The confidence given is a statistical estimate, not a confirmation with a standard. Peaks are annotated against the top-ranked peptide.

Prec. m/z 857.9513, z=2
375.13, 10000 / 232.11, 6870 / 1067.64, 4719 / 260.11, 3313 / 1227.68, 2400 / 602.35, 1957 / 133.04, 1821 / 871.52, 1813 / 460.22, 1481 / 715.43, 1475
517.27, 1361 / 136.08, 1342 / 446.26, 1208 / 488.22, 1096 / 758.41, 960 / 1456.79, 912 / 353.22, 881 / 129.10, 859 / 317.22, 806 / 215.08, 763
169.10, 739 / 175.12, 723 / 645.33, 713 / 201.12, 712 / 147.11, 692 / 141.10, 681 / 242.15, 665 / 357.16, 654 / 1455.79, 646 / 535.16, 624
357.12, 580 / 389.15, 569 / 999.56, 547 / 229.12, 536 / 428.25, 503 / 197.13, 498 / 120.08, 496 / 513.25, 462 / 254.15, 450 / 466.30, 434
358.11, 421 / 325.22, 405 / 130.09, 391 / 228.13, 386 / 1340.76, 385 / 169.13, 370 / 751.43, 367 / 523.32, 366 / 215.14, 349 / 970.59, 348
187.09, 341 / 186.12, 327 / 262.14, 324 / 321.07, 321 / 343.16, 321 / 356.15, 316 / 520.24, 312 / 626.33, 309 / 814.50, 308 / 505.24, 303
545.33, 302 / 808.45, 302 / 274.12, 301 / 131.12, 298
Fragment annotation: 147.11 is y1 +K; 317.22 is y3 +GI; 446.26 is y4 +E; 545.33 is y5 +V; 602.35 is y6 +G; 715.43 is y7 +I; 814.50 is y8 +V; 871.52 is y9 +G; 970.59 is y10 +V; 1067.64 is y11 +P; 1227.68 is y12 +C[Carbamidomethyl]; 1340.76 is y13 +I; 1455.79 is y14 +D; 260.11 is b2 +C[Carbamidomethyl]V; 375.13 is b3 +D; 488.22 is b4 +I; 129.10 is y1-H2O; 130.09 is y1-NH3; 428.25 is y4-H2O; 357.12 is b3-H2O; 133.04 is a1; 232.11 is a2; 460.22 is a4; 169.13 is int. PV-CO; 197.13 is int. PV; 201.12 is int. DI-CO; 229.12 is int. DI; 254.15 is int. PVG; 274.12 is int. IC[Carbamidomethyl]; 343.16 is int. GVEG; 353.22 is int. PVGV; 357.16 is int. C[Carbamidomethyl]PV; 389.15 is int. DIC[Carbamidomethyl]; 466.30 is int. PVGVI; 523.32 is int. PVGVIG; 1456.79 is y14 iso1
Putative peptide: C[Carbamidomethyl]VDIC[Carbamidomethyl]PVGVIGVEGIK, secure
Chemical formula: C74H127N19O23S2
Theoretical neutral mass: 1713.8794 Da
Intensity explained: 77%
Cleavages seen: 13 of 15
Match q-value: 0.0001
Protein match: Polyferredoxin protein MvhB (mvhB, Q50784)
Position in protein: 113-128
Species: Methanothermobacter thermautotrophicus
Measured neutral mass: 1713.888 Da
Order not fixed by the main ion series: C1-V2, G14-I15
Another precursor seems to contribute: IQQENPEEAAYAEVQLIQPASSR (3+, m/z 857.76): 175.12 is y1; 242.15 is b2; 517.27 is y5; 645.33 is y6; 758.41 is y7; 999.56 is y9

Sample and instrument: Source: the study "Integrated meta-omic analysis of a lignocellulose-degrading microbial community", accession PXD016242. The protease here was trypsin. Acquisition: HCD on Q Exactive.